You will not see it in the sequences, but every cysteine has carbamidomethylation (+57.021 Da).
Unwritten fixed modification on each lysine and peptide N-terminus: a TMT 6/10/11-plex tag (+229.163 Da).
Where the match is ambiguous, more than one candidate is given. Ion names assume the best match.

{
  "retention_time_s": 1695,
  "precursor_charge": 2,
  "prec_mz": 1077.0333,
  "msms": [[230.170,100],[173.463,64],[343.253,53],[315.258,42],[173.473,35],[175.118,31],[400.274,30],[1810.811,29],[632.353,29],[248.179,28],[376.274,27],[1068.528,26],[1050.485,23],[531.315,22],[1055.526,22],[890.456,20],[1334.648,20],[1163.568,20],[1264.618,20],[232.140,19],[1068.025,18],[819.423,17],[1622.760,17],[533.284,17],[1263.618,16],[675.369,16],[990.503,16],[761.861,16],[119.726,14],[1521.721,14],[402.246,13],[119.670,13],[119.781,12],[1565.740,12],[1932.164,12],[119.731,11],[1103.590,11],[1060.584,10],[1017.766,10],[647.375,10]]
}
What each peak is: 175.118: y1 +R, 232.140: y2 +G, 402.246: y4 +AV, 533.284: y5 +M, 632.353: y6 +V, 990.503: y9 +TQE, 1103.590: y10 +I, 1263.618: y11 +C, 1334.648: y12 +A, 1565.740: y15 +SGS, 1622.760: y16 +G, 1810.811: y18 +GM, 343.253: b1 +I, 400.274: b2 +G, 531.315: b3 +M, 675.369: b5 +GS, 819.423: b7 +GS, 890.456: b8 +A, 1050.485: b9 +C, 1163.568: b10 +I, 1264.618: b11 +T, 1521.721: b13 +QE, 315.258: a1, 647.375: a5, 1068.025: precursor-H2O(2+), 1068.528: precursor-NH3(2+), 230.170: whole tag
ID: IGMGSGSACITQEVMAVGR
P(correct): 99%
Calculated monoisotopic mass: 2152.0642 Da
Error: -5.6 ppm
Cleavages seen: 15 of 18
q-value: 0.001
Protein: Inosine-5'-monophosphate dehydrogenase (CTHT_0060430, G0SF13)
Protein positions: 339-357
Neutral mass: 2152.052 Da

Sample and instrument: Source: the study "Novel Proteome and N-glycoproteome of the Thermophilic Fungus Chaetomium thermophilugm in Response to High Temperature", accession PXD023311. Organism of origin: Thermochaetoides thermophila. Sample conditions: strain: CGMCC 3.17990; material: mycelium; medium: CCM medium; time: 3 days growth; temperature: 30, 50 and 55 °C mixed in one TMT set; fraction: 15. Protein cleavage by trypsin. The measurements used Q Exactive Plus as the mass spectrometer and HCD for fragmentation.